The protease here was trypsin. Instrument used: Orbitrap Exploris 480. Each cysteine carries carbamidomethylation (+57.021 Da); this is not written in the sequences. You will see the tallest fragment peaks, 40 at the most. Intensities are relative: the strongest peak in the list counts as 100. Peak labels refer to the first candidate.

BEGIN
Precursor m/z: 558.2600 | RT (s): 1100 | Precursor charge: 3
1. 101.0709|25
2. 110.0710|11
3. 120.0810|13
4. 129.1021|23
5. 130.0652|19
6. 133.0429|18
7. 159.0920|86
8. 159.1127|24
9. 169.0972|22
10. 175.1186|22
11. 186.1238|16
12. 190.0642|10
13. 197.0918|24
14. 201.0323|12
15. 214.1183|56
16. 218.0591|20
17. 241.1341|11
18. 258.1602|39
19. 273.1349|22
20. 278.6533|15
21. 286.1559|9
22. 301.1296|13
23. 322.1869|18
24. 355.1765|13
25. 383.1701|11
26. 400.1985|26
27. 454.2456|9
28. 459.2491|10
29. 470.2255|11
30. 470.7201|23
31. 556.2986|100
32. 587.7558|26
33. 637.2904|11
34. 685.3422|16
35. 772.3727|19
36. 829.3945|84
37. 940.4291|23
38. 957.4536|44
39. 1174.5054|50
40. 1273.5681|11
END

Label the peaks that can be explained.
175.1186,y1
322.1869,y2
459.2491,y3
278.6533,y4++
685.3422,y5
772.3727,y6
829.3945,y7
957.4536,y8
1174.5054,y10
587.7558,y10++
1273.5681,y11
637.2904,y11++
214.1183,b2
400.1985,b3
940.4291,y8-NH3
470.2255,y8-H2O++
470.7201,y8-NH3++
197.0918,b2-NH3
383.1701,b3-NH3
186.1238,a2
190.0642,int GC-CO
218.0591,int GC
258.1602,int WV-CO
273.1349,int NW-CO
286.1559,int WV
301.1296,int NW
101.0709,immonium Q
110.0710,immonium H
120.0810,immonium F
133.0429,immonium C(cam)
159.0920,immonium W

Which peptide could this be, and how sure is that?
VNWVGCQGSEPHFR
How sure: very high, 99%